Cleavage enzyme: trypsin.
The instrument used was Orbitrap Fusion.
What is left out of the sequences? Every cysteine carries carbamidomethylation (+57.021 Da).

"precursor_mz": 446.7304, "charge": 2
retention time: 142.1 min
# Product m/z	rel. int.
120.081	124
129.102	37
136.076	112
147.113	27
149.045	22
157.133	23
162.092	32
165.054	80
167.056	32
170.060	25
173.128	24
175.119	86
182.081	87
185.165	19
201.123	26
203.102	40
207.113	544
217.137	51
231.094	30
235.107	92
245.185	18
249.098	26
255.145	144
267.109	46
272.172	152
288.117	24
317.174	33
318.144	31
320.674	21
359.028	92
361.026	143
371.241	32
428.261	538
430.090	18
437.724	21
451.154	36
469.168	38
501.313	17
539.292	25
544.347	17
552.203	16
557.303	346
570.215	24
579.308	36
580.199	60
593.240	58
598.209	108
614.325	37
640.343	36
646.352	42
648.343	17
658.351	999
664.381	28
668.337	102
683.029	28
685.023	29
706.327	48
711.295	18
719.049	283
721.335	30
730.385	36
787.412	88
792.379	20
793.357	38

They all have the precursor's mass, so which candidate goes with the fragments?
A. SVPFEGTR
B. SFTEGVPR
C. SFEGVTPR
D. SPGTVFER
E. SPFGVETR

B
Matched b and y ion counts: 1 for A, 7 for B, 4 for C, 1 for D and 1 for E.

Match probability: 0.99
Labelled peaks: immonium F = 120.081, y1 = 175.119, a2 = 207.113, b2 = 235.107, y2-NH3 = 255.145, y2 = 272.172, internal TEG = 288.117, b3-H2O = 318.144, y6-H2O++ = 320.674, y3 = 371.241, y4 = 428.261, precursor-H2O++ = 437.724, y5-H2O = 539.292, y5 = 557.303, y6-H2O = 640.343, y6 = 658.351, y7-H2O = 787.412